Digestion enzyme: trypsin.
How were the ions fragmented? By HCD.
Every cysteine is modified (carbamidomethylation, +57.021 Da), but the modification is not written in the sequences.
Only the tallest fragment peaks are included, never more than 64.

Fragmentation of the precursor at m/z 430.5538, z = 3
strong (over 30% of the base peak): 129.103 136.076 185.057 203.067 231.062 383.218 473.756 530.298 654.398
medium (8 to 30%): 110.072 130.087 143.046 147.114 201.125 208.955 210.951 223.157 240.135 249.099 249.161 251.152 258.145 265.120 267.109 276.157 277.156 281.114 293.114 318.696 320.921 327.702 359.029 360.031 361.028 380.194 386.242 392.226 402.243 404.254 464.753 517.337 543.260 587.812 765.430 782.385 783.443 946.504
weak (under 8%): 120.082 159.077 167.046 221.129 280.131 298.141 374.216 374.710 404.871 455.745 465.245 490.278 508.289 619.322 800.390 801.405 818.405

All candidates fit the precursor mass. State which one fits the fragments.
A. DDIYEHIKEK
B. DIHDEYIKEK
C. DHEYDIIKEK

A, which is DDIYEHIKEK. Per candidate, the matched b and y ions number 13 for A, 5 for B and 5 for C.

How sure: confident
Interpreted peaks: 110.072 H immonium, 129.103 y1-H2O, 130.087 y1-NH3, 136.076 Y immonium, 147.114 y1, 203.067 a2, 223.157 internal HI-CO, 231.062 b2, 249.099 internal EH-H2O, 249.161 internal IY-CO, 251.152 internal HI, 258.145 y2-H2O, 265.120 internal YE-CO, 267.109 internal EH, 276.157 y2, 277.156 internal IY, 293.114 internal YE, 318.696 y5-H2O²⁺, 327.702 y5²⁺, 380.194 internal EHI, 383.218 y6-H2O²⁺, 386.242 y3-H2O, 392.226 y6²⁺, 404.254 y3, 464.753 y7-H2O²⁺, 465.245 y7-NH3²⁺, 473.756 y7²⁺, 508.289 internal EHIK, 517.337 y4, 530.298 y8²⁺, 543.260 internal IYEH, 587.812 y9²⁺, 654.398 y5, 765.430 y6-H2O, 783.443 y6, 946.504 y7